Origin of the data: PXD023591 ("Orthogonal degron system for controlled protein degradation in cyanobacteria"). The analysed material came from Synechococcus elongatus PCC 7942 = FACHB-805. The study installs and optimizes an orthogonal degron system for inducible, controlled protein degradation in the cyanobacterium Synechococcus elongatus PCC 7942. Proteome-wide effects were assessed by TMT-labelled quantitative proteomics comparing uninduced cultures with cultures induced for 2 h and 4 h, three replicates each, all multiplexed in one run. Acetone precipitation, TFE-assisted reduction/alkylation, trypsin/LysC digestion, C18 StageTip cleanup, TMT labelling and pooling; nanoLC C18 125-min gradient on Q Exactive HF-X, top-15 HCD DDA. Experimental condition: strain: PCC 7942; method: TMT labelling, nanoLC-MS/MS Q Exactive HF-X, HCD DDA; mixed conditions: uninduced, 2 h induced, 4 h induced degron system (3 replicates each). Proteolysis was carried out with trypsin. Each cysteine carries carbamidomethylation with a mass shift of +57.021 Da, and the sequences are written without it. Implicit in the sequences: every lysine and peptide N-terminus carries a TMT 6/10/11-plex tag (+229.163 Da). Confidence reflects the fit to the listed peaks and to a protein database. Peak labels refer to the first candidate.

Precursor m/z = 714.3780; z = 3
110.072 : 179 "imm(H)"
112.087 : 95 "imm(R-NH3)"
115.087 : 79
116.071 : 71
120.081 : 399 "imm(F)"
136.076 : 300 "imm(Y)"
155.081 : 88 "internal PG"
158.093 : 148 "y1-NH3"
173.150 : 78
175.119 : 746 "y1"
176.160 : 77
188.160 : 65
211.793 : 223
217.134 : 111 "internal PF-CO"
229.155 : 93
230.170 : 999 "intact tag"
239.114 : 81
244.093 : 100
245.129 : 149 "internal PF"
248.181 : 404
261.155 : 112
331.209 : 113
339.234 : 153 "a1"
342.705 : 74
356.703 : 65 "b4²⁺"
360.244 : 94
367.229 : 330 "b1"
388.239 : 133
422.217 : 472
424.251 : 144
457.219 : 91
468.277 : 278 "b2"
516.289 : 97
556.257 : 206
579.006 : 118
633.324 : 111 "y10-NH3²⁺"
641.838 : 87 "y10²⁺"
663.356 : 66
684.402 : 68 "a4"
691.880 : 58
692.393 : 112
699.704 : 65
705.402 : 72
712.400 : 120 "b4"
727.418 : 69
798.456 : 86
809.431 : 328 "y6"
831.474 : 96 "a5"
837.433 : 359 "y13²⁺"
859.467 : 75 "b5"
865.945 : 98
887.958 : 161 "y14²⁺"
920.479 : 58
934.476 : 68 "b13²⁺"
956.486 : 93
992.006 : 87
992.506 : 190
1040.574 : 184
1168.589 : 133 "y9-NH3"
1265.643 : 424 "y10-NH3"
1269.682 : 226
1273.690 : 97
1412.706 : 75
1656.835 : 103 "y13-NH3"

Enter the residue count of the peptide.
The peptide has 15 residues.

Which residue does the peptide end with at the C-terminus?
R, that is, arginine.

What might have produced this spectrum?
HTPFFPGYRPQFYVR
ID confidence: confident

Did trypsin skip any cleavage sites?
Zero.